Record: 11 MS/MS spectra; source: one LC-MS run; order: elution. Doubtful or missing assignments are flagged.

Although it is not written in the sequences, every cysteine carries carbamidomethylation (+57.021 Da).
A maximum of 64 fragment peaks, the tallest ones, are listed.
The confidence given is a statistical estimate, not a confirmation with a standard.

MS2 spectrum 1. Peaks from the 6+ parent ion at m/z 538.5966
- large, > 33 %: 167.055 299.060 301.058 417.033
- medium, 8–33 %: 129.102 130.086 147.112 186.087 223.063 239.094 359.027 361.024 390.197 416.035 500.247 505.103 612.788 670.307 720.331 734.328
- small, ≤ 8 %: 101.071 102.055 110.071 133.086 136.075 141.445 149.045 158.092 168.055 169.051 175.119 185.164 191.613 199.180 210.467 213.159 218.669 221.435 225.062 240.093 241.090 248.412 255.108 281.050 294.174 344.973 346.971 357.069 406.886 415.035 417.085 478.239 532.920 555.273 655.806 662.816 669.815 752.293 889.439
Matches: unknown
Neutral mass: 3225.536 Da

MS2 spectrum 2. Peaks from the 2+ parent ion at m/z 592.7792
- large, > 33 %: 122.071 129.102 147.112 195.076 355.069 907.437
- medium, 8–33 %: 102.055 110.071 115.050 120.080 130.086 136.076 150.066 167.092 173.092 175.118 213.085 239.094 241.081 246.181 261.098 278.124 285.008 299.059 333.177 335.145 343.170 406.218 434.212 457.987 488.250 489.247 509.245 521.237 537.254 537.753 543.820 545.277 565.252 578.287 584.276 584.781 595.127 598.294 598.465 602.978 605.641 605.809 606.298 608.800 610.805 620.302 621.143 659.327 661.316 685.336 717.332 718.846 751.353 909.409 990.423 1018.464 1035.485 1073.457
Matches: unidentified
Neutral mass: 1183.544 Da

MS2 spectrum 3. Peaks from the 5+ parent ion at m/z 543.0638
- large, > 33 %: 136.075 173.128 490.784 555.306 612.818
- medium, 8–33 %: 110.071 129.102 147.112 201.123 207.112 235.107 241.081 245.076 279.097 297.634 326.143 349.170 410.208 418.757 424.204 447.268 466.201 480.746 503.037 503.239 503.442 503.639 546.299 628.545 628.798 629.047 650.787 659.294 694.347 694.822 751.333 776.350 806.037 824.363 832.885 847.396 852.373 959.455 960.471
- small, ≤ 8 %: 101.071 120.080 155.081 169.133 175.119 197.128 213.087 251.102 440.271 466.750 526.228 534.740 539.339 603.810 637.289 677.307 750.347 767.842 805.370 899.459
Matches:
  SLPSGSHQGPVIYAQLDHSGGHHSDK, probability 90%
PTMs: none; Neutral mass: 2710.283 Da
Ions assigned: immonium Q = 101.071 | immonium H = 110.071 | y1-18 = 129.102 | immonium Y = 136.075 | y1 = 147.112 | a2 = 173.128 | b2 = 201.123 | y4-17^2+ = 235.107 | y3 = 349.170 | int(PSGSH) = 466.201 | y24^5+ = 503.037 | y24^5+ M+1 = 503.239 | y24^5+ M+2 = 503.442 | y24^5+ M+3 = 503.639 | y12-17^2+ = 650.787 | y12^2+ = 659.294 | y13^2+ = 694.822 | y14-17^2+ = 767.842 | y14^2+ = 776.350 | y23^3+ = 805.370 | y8 = 824.363 | y15^2+ = 832.885 | y18^2+ = 959.455

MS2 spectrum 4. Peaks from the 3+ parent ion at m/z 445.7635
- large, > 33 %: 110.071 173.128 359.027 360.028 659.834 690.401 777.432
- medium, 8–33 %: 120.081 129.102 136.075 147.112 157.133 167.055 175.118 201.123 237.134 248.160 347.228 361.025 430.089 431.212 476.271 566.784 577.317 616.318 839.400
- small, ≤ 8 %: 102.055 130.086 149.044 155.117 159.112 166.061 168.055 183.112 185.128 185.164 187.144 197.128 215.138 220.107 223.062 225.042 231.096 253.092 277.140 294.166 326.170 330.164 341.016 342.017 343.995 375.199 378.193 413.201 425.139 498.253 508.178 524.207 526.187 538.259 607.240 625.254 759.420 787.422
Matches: unassigned
Neutral mass: 1334.269 Da

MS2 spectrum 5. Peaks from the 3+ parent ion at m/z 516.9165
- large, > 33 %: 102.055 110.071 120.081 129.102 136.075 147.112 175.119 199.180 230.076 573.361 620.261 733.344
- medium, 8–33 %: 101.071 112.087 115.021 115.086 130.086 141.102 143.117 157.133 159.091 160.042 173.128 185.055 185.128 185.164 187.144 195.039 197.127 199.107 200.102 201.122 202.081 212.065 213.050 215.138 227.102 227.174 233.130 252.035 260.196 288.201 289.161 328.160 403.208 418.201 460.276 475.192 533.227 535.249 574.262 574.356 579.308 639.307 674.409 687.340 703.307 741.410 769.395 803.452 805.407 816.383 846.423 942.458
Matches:
  AQQM[+15.9949]VEILSDENR, probability 99%
PTMs: oxidation on M4; Neutral mass: 1547.728 Da
Ions assigned: immonium Q = 101.071 | immonium E = 102.055 | immonium R-17 = 112.087 | y1 = 175.119 | b2 = 200.102 | y2 = 289.161 | b3 = 328.160 | y3 = 418.201 | b4 = 475.192 | y4 = 533.227 | b5 = 574.262 | y5 = 620.261 | b6-64 = 639.307 | b6 = 703.307 | y6 = 733.344 | b7 = 816.383 | y7 = 846.423
Likely also present: DNETLAELK (2+), giving y1 = 147.112 | b2 = 230.076 | y2 = 260.196 | y4 = 460.276 | y5 = 573.361 | y6 = 674.409 | y7 = 803.452

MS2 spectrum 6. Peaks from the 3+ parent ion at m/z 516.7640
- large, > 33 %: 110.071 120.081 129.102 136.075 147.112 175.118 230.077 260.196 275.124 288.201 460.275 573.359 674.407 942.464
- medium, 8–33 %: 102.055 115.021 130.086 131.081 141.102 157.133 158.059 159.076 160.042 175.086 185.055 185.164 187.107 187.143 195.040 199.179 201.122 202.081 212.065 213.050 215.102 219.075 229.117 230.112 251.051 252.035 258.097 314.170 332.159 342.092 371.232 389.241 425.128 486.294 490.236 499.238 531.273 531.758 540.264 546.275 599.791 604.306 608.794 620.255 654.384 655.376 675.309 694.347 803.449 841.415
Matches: no confident match
Neutral mass: 1547.270 Da
Seems to contain ions of: DNETLAELK (2+), giving y1 = 147.112 | b2 = 230.077 | y2 = 260.196 | y3 = 389.241 | y4 = 460.275 | y5 = 573.359 | y6 = 674.407 | y7 = 803.449

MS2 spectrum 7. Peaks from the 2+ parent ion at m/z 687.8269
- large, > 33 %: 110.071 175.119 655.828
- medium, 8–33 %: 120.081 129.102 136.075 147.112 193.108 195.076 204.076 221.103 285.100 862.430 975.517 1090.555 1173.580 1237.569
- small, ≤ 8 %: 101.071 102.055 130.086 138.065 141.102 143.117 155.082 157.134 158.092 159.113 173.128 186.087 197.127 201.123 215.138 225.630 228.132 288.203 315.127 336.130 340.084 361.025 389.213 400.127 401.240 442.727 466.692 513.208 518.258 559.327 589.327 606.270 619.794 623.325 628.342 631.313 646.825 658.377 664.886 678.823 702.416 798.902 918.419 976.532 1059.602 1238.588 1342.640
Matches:
  HM[+15.9949]DLCLTVVDR, probability 99%
PTMs: oxidation on M2; Neutral mass: 1373.639 Da
Ions assigned: immonium H = 110.071 | y1-17 = 158.092 | y1 = 175.119 | b2-64 = 221.103 | b2 = 285.100 | b3-64 = 336.130 | y3 = 389.213 | b3 = 400.127 | b4 = 513.208 | y5 = 589.327 | p-64^2+ = 655.828 | p-18^2+ = 678.823 | y6 = 702.416 | y7 = 862.430 | y8 = 975.517 | y9 = 1090.555 | y10 = 1237.569

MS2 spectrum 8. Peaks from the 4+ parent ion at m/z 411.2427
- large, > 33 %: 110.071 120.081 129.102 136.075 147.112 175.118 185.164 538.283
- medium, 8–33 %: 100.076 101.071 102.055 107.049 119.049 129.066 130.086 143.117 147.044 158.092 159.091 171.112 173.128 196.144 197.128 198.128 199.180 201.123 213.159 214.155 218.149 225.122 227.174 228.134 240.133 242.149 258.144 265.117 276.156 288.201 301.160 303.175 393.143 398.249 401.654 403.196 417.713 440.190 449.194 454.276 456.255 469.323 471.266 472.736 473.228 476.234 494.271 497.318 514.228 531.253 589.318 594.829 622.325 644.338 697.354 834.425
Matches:
  IVQLLLQHGADVHAK, probability 99%
PTMs: none; Neutral mass: 1640.942 Da
Ions assigned: immonium Q = 101.071 | immonium H = 110.071 | y1-18 = 129.102 | y1-17 = 130.086 | y1 = 147.112 | a2 = 185.164 | y2-17 = 201.123 | b2 = 213.159 | y2 = 218.149 | y8^2+ = 417.713 | y4 = 454.276 | y9-18^2+ = 472.736 | y9-17^2+ = 473.228 | y10^2+ = 538.283 | y6-18 = 622.325 | y7 = 697.354 | y8 = 834.425

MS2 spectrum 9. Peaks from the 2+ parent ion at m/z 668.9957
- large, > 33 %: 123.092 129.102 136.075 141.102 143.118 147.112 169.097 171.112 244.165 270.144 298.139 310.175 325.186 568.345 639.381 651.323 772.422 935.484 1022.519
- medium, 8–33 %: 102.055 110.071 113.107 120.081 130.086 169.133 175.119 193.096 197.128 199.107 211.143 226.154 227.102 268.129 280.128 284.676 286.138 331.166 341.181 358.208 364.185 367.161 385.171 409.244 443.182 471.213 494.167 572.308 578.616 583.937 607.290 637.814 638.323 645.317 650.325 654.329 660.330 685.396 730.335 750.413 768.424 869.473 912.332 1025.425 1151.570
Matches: unassigned
Neutral mass: 1335.977 Da

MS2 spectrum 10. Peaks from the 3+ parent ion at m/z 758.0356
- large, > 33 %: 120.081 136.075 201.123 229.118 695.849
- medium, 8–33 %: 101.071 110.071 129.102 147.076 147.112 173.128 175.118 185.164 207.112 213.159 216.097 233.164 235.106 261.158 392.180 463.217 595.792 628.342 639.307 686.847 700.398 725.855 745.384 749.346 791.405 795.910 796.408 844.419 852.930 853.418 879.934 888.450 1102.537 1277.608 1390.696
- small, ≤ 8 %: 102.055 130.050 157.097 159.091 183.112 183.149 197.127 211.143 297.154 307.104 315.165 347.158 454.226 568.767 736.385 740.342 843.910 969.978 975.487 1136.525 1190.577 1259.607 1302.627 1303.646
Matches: no reliable match
Neutral mass: 2271.085 Da

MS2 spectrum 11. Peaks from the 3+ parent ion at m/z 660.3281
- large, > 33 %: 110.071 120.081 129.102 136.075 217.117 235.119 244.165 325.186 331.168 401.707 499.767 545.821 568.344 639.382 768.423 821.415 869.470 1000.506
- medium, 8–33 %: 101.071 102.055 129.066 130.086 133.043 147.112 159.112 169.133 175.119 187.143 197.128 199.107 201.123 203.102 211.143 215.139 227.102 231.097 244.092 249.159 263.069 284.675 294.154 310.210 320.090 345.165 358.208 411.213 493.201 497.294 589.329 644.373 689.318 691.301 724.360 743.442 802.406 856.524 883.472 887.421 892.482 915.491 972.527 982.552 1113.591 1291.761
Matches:
  AGDM[+15.9949]VYIVGHVPPGFFEK, probability 90%
PTMs: oxidation on M4; Neutral mass: 1977.962 Da
Ions assigned: a2 = 101.071 | immonium E = 102.055 | immonium H = 110.071 | immonium F = 120.081 | b2 = 129.066 | y1-18 = 129.102 | y1-17 = 130.086 | immonium Y = 136.075 | y1 = 147.112 | b3 = 244.092 | int(VGH) = 294.154 | int(GDM[+15.9949]) = 320.090 | y7^2+ = 411.213 | y6 = 724.360 | y7 = 821.415

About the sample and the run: The sample comes from Homo sapiens. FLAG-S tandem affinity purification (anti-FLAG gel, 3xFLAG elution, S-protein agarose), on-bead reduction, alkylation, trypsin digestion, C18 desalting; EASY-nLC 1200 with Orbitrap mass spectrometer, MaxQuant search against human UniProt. Sample details: material: cells; treatment: bait: FLAG-S-USP46; extract: tandem affinity purification (anti-FLAG then S-protein). The proteins had been digested by trypsin. Instrument: Q Exactive; fragmentation: HCD.